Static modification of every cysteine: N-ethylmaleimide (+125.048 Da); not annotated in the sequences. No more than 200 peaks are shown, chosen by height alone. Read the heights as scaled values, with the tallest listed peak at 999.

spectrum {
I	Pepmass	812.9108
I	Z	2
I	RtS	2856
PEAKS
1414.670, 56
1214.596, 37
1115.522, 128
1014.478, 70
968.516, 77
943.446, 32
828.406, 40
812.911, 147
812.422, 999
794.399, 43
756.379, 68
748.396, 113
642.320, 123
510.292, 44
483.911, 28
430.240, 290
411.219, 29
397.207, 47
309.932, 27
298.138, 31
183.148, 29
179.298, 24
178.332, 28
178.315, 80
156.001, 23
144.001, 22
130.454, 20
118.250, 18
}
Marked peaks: a2 (183.15); PAE internal (298.14); PAEV internal (397.21); b4 (411.22); y4 (430.24); b5 (510.29); y6 (642.32); y15(2+) (756.38); parent(2+) (812.91); y8 (828.41); y9 (943.45); y10 (1014.48); y11 (1115.52); y12 (1214.60); y14 (1414.67)
Best hit: IPAEVTADSVPDPSAR
ID confidence: very strong
Mods: none | Elemental formula: C69H113N19O26 | Calculated monoisotopic mass: 1623.8104 Da | Mass error: -2.1 ppm | Bond coverage: 9 of 15 | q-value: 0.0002 | Protein: ELMO/CED-12 family-domain containing protein (AAT19DRAFT_9199, A0A2T0AJC9) | Position in protein: 768-783 | Protein's organism: Rhodotorula toruloides

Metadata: The study's record names Yarrowia lipolytica and Rhodotorula toruloides. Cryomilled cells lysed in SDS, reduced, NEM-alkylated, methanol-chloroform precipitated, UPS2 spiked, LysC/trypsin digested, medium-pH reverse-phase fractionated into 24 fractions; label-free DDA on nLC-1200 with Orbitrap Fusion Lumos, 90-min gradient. Recorded for this sample: strain: IFO0880; material: cells; method: label-free data-dependent acquisition, Orbitrap Fusion Lumos. Proteolytic enzyme: trypsin. Fragmentation was carried out by HCD.